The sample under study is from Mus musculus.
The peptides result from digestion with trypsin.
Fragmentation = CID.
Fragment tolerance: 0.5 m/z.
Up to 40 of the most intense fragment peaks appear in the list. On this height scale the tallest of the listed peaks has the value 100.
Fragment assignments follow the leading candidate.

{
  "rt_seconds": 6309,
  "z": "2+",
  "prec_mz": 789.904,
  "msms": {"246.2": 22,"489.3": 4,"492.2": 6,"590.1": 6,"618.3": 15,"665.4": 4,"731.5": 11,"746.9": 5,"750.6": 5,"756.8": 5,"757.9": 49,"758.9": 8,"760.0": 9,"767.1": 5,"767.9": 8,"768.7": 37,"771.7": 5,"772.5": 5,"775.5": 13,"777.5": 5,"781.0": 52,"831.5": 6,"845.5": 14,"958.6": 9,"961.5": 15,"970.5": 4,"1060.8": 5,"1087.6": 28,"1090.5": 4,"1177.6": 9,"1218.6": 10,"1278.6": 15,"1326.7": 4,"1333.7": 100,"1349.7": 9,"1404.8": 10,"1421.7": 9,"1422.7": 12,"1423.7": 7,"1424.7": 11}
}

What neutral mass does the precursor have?
The calculation (m/z − 1.00728) × 2 returns 1577.793 Da.

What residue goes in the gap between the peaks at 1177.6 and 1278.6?
Between the peaks lies a gap of 101.0, matching threonine (T), for which the residue mass is 101.0.

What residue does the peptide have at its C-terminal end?
Arginine, written R.

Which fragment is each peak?
246.2,y2 +AR
492.2,y4 +MD
961.5,y8
1090.5,y9 +E
1177.6,y10 +S
1278.6,y11 +T
489.3,b3 +(tmt)-ATS
618.3,b4 +E
731.5,b5 +L
845.5,b6 +N
958.6,b7 +L
1087.6,b8 +E
1218.6,b9 +M
1333.7,b10 +D
1404.8,b11 +A
831.5,y7-NH3
781.0,p-H2O^2

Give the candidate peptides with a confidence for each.
(tmt)-ATSELNLEMDAR 0.99

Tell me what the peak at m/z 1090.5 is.
The ion at m/z 1090.5 is y9, corresponding to the last 9 residues (ELNLEMDAR), charge 1+.

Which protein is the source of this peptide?
Platelet-derived growth factor receptor alpha (Pdgfra, P26618), residues 210 to 221.

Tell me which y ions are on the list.
y2, y4, y8, y9, y10 and y11.

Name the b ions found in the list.
b3, b4, b5, b6, b7, b8, b9, b10 and b11.